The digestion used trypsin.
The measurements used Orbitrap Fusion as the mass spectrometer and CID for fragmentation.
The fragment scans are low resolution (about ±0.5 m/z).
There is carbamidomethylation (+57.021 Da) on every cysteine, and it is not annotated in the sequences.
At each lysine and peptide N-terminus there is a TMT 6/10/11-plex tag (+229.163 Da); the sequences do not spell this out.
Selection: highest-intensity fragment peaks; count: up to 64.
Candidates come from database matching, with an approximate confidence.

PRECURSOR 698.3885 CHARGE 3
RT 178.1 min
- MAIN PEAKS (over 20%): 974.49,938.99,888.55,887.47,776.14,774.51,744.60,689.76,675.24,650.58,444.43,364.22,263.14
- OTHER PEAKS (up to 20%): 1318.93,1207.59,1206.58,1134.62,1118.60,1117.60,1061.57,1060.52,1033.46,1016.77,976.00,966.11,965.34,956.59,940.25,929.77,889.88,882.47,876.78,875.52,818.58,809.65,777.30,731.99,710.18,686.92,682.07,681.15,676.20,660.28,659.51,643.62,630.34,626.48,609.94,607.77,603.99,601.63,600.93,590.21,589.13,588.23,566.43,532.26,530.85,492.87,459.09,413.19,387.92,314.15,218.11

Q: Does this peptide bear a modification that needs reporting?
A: No modifications to list.

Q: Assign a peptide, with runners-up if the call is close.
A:
- LFVANLPFSVTSEQLAQ: confident, 99%

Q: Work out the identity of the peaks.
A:
y2 218.11
y3-17 314.15
b6^2+ 444.43
y4 459.09
b8^2+ 566.43
y5 588.23
b3 589.13
b3 M+1 590.21
b9-18^2+ 600.93
b9^2+ 609.94
b10-18^2+ 650.58
b10^2+ 659.51
y6 675.24
y6 M+1 676.20
b11^2+ 710.18
b12-18^2+ 744.60
b5 774.51
y7 776.14
y7 M+1 777.30
y8 875.52
b6 887.47
b6 M+1 888.55
b15^2+ 938.99
a7 956.59
b16^2+ 974.49
y11 1206.58
y11 M+1 1207.59

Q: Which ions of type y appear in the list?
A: y2, y4, y5, y6, y7, y8 and y11.

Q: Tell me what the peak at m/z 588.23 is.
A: It is y5 at m/z 588.23: the last 5 residues (EQLAQ), charge 1+.

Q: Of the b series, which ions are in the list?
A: b3, b5, b6, b8, b9, b10, b11, b15 and b16.